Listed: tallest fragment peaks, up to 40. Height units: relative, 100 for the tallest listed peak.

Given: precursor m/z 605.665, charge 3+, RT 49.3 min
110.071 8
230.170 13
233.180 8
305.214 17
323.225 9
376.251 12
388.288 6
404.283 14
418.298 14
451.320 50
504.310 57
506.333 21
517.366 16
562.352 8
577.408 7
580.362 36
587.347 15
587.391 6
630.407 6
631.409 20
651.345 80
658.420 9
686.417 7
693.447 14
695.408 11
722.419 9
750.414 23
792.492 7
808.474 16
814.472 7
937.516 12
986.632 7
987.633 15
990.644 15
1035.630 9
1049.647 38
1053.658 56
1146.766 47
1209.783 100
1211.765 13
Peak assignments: b3 = 651.345; b2 = 504.310; y1 = 451.320; y2 = 580.362; b4 = 750.414; intact tag = 305.214; y4 = 808.474; b3-CH4SO = 587.347; y3 = 693.447; b1 = 376.251; y5 = 937.516; a4 = 722.419; y2-H2O = 562.352; b4-CH4SO = 686.417; b5-CH4SO = 814.472
Peptide candidates:
- (tmtpro)-AQM(ox)VQEDLEK(tmtpro) [very high]
Chemical formula: C65[13C]14H133N15[15N]4O26S
Calculated mass: 1813.9741 Da
Bond coverage: 9 of 9
Protein match: Moesin (Msn, O35763)
Precursor neutral mass: 1813.973 Da

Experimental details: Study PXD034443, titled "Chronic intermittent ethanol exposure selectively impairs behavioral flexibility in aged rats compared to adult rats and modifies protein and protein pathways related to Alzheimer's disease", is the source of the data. organism=Rattus norvegicus. Sample conditions: material: hippocampus; time: aged (70 weeks old at start); tmt mix: ethanol gavage and water gavage rats; fraction: 15. Digestion: trypsin. The instrument used was Q Exactive HF.